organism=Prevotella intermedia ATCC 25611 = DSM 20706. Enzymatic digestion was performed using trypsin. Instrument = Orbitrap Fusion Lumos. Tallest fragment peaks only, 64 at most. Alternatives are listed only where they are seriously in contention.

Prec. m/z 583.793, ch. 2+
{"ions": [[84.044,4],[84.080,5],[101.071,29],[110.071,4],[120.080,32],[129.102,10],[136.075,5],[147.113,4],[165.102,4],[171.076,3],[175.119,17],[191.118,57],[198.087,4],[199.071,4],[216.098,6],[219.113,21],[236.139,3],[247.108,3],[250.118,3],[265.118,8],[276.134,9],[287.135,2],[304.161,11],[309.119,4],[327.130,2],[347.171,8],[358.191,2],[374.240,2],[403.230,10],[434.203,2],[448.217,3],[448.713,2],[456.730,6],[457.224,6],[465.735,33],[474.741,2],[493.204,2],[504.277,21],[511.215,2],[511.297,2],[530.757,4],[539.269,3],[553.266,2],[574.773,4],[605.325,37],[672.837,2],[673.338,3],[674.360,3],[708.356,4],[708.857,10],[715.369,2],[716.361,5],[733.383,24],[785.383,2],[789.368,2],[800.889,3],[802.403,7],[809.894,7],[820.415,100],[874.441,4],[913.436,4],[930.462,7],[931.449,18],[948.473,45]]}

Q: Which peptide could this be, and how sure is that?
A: AFQSQTTVER
Match confidence: confident, 99%

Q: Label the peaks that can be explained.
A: 84.044 [Imm-E-H2O]; 101.071 [Imm-Q]; 120.080 [Imm-F]; 175.119 [y1]; 191.118 [a2]; 198.087 [QS-H2O internal]; 216.098 [QS internal]; 219.113 [b2]; 276.134 [FQ internal]; 287.135 [y2-NH3]; 304.161 [y2]; 347.171 [b3]; 358.191 [y6-H2O(2+)]; 403.230 [y3]; 434.203 [b4]; 465.735 [y8-H2O(2+)]; 474.741 [y8(2+)]; 504.277 [y4]; 539.269 [y9-H2O(2+)]; 605.325 [y5]; 715.369 [y6-H2O]; 716.361 [y6-NH3]; 733.383 [y6]; 802.403 [y7-H2O]; 820.415 [y7]; 930.462 [y8-H2O]; 931.449 [y8-NH3]; 948.473 [y8]
Another precursor seems to contribute: EYAEYHNLK, charge 2, m/z 583.78; its peaks: 147.113 [y1]; 374.240 [y3]; 511.297 [y4]; 674.360 [y5]; 874.441 [y7]